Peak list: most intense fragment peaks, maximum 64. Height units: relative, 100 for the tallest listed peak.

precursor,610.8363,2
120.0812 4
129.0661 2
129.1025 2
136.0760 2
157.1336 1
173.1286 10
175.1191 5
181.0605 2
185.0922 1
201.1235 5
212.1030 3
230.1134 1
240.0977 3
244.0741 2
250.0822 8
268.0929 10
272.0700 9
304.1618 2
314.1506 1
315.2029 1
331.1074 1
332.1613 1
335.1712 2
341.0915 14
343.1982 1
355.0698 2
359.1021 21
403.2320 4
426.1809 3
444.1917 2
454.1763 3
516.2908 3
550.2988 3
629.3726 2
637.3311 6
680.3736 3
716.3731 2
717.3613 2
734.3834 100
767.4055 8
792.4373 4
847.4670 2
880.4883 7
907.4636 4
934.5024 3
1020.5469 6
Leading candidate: TVLDYIVQGGR 90%
Modifications: none
Molecular formula: C54H89N15O17
Mass error: +1.6 ppm
Matched intensity: 15%
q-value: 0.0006
Protein: Bromo domain-containing protein (Tb11.01.1830, Q383S2)
Residues: 92-102
Protein's organism: Trypanosoma brucei
Precursor neutral mass: 1219.658 Da
Order taken from the database: T1-V2, V7-G10
Ion assignments:
m/z 173.1286: a2
m/z 1020.5469: y9
m/z 201.1235: b2
m/z 175.1191: y1
m/z 907.4636: y8
m/z 792.4373: y7
m/z 516.2908: y5
m/z 629.3726: y6
m/z 136.0760: imm(Y)

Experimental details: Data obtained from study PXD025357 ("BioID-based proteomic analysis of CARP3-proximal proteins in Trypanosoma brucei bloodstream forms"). In terms of species, the sample is from Trypanosoma brucei. Recorded for this sample: material: cells; time: bloodstream form. Digestion protease: trypsin. Run on Q Exactive. Peaks come from MaxQuant's processed lists, in which most multiply charged fragments are given as 1+.